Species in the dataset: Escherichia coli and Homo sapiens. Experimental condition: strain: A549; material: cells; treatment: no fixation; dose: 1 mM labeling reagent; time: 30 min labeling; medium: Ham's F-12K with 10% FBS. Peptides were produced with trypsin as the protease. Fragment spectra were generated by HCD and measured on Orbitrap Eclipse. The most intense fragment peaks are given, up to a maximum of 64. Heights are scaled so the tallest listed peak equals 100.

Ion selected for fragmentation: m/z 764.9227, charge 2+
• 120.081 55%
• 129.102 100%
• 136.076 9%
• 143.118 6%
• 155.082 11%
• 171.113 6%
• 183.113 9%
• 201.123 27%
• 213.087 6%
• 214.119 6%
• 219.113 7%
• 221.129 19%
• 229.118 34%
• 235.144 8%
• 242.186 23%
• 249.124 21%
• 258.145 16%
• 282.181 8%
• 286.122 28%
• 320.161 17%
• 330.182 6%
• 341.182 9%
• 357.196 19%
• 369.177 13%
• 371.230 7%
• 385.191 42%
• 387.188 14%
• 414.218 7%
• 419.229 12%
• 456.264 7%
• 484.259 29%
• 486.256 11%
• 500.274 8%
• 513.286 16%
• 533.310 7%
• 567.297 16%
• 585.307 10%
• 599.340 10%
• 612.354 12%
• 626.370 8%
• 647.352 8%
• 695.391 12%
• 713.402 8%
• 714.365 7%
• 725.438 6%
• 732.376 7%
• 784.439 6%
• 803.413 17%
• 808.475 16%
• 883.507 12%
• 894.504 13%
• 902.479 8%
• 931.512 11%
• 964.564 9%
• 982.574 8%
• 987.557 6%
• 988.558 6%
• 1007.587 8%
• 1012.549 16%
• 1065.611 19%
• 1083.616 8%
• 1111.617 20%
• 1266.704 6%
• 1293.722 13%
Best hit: VYSTALSSFLTK(prop)R
Probability: 35%
Annotated peaks:
Imm-F	120.081
Imm-Y	136.076
a2	235.144
y7	894.504
y8	1007.587
y11	1266.704